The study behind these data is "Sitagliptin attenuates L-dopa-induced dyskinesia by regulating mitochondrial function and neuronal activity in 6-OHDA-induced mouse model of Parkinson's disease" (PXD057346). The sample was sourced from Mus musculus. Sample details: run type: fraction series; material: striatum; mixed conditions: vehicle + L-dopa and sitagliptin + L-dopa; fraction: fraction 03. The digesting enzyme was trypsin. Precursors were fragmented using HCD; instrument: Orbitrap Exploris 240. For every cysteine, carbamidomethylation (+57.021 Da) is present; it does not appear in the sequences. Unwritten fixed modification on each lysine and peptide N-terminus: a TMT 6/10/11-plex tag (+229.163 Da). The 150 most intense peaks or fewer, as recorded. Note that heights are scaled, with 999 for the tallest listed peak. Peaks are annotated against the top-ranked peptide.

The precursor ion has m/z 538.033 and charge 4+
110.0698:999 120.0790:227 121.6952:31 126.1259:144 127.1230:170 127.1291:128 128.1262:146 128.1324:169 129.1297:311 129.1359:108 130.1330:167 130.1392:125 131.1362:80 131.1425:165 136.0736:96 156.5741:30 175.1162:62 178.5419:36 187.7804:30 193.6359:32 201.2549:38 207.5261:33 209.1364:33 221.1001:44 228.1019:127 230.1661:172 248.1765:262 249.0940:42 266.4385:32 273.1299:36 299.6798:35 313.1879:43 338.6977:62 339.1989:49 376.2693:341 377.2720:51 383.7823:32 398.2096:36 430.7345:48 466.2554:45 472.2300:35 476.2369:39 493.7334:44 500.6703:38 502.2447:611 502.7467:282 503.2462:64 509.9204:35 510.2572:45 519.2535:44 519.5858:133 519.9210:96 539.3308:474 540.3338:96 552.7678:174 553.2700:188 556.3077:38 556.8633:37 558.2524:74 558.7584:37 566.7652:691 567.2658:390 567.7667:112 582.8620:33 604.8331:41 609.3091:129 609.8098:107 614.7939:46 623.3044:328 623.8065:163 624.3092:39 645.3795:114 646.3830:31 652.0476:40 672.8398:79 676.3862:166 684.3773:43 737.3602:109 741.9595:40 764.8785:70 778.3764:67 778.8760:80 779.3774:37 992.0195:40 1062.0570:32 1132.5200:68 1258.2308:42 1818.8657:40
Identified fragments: y1 = 376.2693, y3 = 676.3862, y3 2+ = 338.6977, b1 2+ = 193.6359, b6 2+ = 502.2447, b7 = 1132.5200, b7 2+ = 566.7652, b8 2+ = 623.3044, b9 2+ = 672.8398, b10 2+ = 737.3602, b6-NH3 2+ = 493.7334, b7-NH3 2+ = 558.2524, b8-NH3 2+ = 614.7939, H immonium = 110.0698, F immonium = 120.0790, Y immonium = 136.0736, tag ion = 230.1661, reporter ion = 126.1259, reporter ion = 127.1230, reporter ion = 127.1291, reporter ion = 128.1262, reporter ion = 128.1324, reporter ion = 129.1297, reporter ion = 129.1359, reporter ion = 130.1330, reporter ion = 130.1392, reporter ion = 131.1362, reporter ion = 131.1425, y3 2+ iso1 = 339.1989, y1 iso1 = 377.2720, b6 2+ iso1 = 502.7467, b6 2+ iso2 = 503.2462, b7-NH3 2+ iso1 = 558.7584, b7 2+ iso1 = 567.2658, b7 2+ iso2 = 567.7667, b8 2+ iso1 = 623.8065, b8 2+ iso2 = 624.3092
Interpretation: RFHSMDELVEHYK
Posterior probability: 90%
Chemical formula: C91[13C]8H151N23[15N]2O26S | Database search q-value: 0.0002